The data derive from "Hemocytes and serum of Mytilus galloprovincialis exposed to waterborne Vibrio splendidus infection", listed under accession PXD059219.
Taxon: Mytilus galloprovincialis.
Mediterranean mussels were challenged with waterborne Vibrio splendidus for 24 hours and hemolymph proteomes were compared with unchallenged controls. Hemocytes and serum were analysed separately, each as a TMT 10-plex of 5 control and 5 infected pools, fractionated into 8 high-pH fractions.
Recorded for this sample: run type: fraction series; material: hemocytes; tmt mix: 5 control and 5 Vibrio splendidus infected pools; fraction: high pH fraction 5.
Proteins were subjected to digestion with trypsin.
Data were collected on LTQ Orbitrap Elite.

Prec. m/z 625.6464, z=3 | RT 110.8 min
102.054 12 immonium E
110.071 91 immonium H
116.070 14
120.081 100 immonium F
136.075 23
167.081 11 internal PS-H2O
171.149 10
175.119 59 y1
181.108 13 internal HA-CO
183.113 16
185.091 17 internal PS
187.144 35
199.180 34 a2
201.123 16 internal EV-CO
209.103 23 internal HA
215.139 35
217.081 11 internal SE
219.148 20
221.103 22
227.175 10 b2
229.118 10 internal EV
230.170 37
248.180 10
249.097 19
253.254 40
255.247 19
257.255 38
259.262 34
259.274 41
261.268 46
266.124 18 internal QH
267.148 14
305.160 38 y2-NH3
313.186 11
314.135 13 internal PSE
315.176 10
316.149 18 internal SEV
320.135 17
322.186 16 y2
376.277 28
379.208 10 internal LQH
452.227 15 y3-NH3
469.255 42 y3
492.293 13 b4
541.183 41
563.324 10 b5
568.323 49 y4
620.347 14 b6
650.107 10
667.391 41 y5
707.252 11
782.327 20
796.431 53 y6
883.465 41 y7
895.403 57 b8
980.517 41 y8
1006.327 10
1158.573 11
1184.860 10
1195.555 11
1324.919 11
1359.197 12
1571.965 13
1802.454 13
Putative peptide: LLQHAGC(cam)DPSEVVFFR
Conf.: 99%
Mods: carbamidomethylation on C7
Error: +1.5 ppm
Bond coverage: 12 of 15
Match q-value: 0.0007
Protein: Nucleoside phosphorylase domain-containing protein (MGAL_10B038876, A0A8B6CR65)
Location: 62-77
Species: Mytilus galloprovincialis
Stretches of unproven order: Q3-H4, C7-D8